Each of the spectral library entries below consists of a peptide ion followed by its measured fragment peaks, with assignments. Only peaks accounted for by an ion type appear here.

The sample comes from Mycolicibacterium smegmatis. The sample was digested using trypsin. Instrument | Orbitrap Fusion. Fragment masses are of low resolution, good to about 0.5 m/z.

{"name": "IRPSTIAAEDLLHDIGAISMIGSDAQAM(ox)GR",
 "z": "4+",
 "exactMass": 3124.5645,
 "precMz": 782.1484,
 "mz": [175.15, 270.23, 450.22, 470.49, 584.51, 649.38, 709.52, 764.36, 767.16, 851.95, 887.74, 908.45, 909.45, 944.16, 987.80, 1021.46, 1280.73],
 "I": [0.123, 0.072, 0.151, 0.081, 0.080, 0.181, 0.147, 0.111, 0.407, 0.326, 1.000, 0.458, 0.203, 0.428, 0.220, 0.122, 0.082],
 "label": ["y(1)", "b(2)", "y(4)", "b(9)^2+", "b(11)^2+", "y(6)", "b(13)^2+", "y(7)", "b(14)^2+", "b(16)^2+", "b(17)^2+", "y(9)", "y(9) 13C", "b(18)^2+", "b(19)^2+", "y(10)", "b(12)"]}
Conf.: 0.99

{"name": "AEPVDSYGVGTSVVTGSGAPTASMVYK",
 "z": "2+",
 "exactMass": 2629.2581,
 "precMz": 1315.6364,
 "mz": [129.12, 147.00, 201.17, 298.14, 310.19, 369.17, 409.30, 484.23, 494.22, 522.28, 540.28, 627.35, 698.34, 828.75, 896.54, 1024.65, 1111.48, 1168.58, 1215.80, 1269.76, 1270.67],
 "I": [0.189, 0.244, 0.175, 0.237, 0.436, 0.237, 0.270, 0.175, 0.216, 0.187, 0.215, 0.336, 0.236, 0.378, 1.000, 0.272, 0.190, 0.344, 0.181, 0.705, 0.222],
 "label": ["y(1)-H2O", "y(1)", "b(2)", "b(3)", "y(2)", "a(4)", "y(3)", "a(5)", "b(5)-H2O", "y(4)-H2O", "y(4)", "y(5)", "y(6)", "y(17)^2+", "y(8)", "y(10)", "y(11)", "y(12)", "y(25)^2+", "y(13)", "y(13) 13C"]}
Conf.: 0.99

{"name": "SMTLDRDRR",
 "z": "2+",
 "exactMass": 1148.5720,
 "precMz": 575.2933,
 "mz": [157.09, 175.14, 191.08, 219.13, 292.82, 301.81, 313.25, 320.20, 331.26, 428.30, 446.29, 488.21, 566.29, 704.39, 801.41, 819.41, 820.37, 957.49, 975.46, 976.48],
 "I": [0.128, 1.000, 0.159, 0.104, 0.296, 0.233, 0.117, 0.076, 0.270, 0.058, 0.027, 0.220, 0.885, 0.051, 0.102, 0.389, 0.115, 0.102, 0.178, 0.078],
 "label": ["y(1)-H2O", "y(1)", "a(2)", "b(2)", "y(4)-H2O^2+", "y(4)^2+", "y(2)-H2O", "b(3)", "y(2)", "y(3)-H2O", "y(3)", "b(8)^2+", "p-H2O^2+", "b(6)", "b(7)-H2O", "b(7)", "b(7) 13C", "b(8)-H2O", "b(8)", "b(8) 13C"]}
Conf.: 0.99

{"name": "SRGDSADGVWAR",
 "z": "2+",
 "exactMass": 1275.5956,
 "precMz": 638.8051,
 "mz": [157.09, 158.10, 159.05, 175.16, 227.14, 229.18, 244.11, 246.19, 398.16, 399.19, 416.25, 432.21, 503.24, 588.35, 589.35, 689.30, 690.32, 703.42, 746.31, 774.42, 845.40, 846.32, 861.42, 862.52, 976.43, 1031.53, 1033.47, 1034.47, 1074.59, 1102.61, 1103.55],
 "I": [0.065, 0.079, 0.331, 0.514, 0.332, 0.107, 0.160, 0.079, 0.086, 0.108, 0.228, 0.169, 0.085, 1.000, 0.147, 0.647, 0.147, 0.169, 0.152, 0.111, 0.222, 0.097, 0.332, 0.093, 0.068, 0.142, 0.336, 0.181, 0.077, 0.152, 0.081],
 "label": ["y(1)-H2O", "y(1)-NH3", "imm(W)", "y(1)", "b(2)-NH3", "y(2)-NH3", "b(2)", "y(2)", "b(4)-H2O", "b(4)-NH3", "b(4)", "y(3)", "b(5)", "y(5)", "y(5) 13C", "b(7)", "b(7) 13C", "y(6)", "b(8)", "y(7)", "b(9)", "b(9) 13C", "y(8)", "y(8) 13C", "y(9)", "b(10)", "y(10)", "y(10) 13C", "a(11)", "b(11)", "b(11) 13C"]}
Conf.: 0.99

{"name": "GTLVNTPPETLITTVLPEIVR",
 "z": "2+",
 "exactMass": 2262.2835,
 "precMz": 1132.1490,
 "mz": [175.10, 254.15, 272.15, 274.17, 371.22, 568.26, 596.33, 613.41, 726.48, 825.63, 839.77, 1027.62, 1253.82],
 "I": [0.155, 0.357, 0.138, 0.189, 0.136, 0.143, 0.112, 0.165, 0.206, 0.129, 1.000, 0.160, 0.108],
 "label": ["y(1)", "b(3)-H2O", "b(3)", "y(2)", "b(4)", "b(6)-H2O", "y(5)-NH3", "y(5)", "y(6)", "y(7)", "y(15)^2+", "y(9)", "y(11)"]}
Conf.: 0.99